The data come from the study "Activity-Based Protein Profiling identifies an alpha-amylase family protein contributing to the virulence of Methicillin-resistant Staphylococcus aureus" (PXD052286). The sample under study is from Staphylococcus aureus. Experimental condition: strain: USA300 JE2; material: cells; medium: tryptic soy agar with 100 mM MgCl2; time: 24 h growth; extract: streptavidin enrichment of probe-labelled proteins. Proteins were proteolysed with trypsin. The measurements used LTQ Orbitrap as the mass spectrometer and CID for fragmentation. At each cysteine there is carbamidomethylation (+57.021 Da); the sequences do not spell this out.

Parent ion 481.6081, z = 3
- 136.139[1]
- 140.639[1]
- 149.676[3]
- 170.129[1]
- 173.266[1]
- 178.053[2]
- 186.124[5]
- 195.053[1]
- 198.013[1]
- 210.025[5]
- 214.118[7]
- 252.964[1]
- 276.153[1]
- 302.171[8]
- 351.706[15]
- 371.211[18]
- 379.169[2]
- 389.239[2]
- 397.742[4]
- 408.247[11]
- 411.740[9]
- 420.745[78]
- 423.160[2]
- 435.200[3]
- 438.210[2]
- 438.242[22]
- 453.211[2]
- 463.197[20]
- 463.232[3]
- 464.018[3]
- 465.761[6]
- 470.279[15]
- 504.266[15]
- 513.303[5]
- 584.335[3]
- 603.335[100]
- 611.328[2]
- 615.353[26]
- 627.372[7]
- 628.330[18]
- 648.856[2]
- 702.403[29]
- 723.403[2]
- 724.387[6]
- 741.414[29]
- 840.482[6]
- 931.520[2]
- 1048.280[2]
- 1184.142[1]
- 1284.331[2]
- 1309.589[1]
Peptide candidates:
1) NVSLVDLVVDLEK, confident
Intensity explained: 57%
Backbone bonds with an ion: 8 of 12
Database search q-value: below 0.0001
Protein: Glyceraldehyde-3-phosphate dehydrogenase 2 (gapA2, P64180)
Location: 239-251
Organism: Staphylococcus aureus
Neutral mass: 1441.802 Da
Order taken from the database: N1-V2, S3-V5, E12-K13
Fragment ions:
186.124: a2+
214.118: b2+
276.153: y2+
302.171: y5++
351.706: y6++
389.239: y3+
408.247: y7++
465.761: y8++
504.266: y4+
513.303: b5+
603.335: y5+
615.353: y11++
628.330: b6+
702.403: y6+
723.403: b7-H2O+
724.387: b7-NH3+
741.414: b7+
840.482: b8+